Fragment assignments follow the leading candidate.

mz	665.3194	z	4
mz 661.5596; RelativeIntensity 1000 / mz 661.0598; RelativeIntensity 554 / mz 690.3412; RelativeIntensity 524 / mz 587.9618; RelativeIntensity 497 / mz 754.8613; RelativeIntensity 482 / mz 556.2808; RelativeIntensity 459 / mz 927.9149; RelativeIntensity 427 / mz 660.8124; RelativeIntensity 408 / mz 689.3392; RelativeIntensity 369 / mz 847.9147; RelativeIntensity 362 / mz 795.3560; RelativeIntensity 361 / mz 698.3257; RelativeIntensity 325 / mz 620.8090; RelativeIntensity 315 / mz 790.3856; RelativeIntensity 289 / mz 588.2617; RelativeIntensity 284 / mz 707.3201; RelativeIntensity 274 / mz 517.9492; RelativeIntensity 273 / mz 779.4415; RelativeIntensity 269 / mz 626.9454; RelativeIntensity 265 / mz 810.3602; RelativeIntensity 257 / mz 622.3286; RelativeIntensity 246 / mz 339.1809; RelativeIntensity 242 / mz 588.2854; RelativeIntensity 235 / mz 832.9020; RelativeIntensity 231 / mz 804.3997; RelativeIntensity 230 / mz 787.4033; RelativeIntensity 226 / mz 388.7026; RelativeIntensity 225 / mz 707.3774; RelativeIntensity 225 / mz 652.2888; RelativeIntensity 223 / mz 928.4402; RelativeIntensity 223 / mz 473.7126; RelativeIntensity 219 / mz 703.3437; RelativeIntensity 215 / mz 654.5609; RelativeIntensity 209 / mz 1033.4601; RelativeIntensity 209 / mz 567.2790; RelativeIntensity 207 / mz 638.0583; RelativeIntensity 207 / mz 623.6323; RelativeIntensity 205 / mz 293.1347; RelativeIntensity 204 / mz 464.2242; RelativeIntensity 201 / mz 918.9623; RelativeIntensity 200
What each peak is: 464.2242: y7^2+, 473.7126: b8-H2O^2+, 556.2808: b5, 620.8090: y10^2+, 623.6323: b16^3+, 660.8124: p-H2O^4+, 661.0598: p-NH3^4+, 689.3392: y11^2+, 703.3437: b6, 707.3201: b18^3+, 754.8613: y12^2+, 790.3856: y6, 795.3560: b20^3+, 804.3997: b7, 847.9147: y14^2+, 927.9149: y15^2+, 1033.4601: b9-H2O
Proposed sequence: QRGDVFTC(cam)SVMHEALHNHYTQK
Certainty: very strong
Mods: carbamidomethylation on C8; Elemental formula: C113H172N36O35S2; Calculated monoisotopic mass: 2657.2227 Da; Precursor mass error: +9.7 ppm; Bonds covered: 11 of 21

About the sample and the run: The sample analysed here came from Candidatus Lokiarchaeum ossiferum. Sample conditions: material: formaldehyde-crosslinked cell lysate; treatment: anti-Lokiactin antibody pull-down; extract: immunoprecipitation, on-bead digest. The digesting enzyme was trypsin. Instrument of acquisition: timsTOF HT.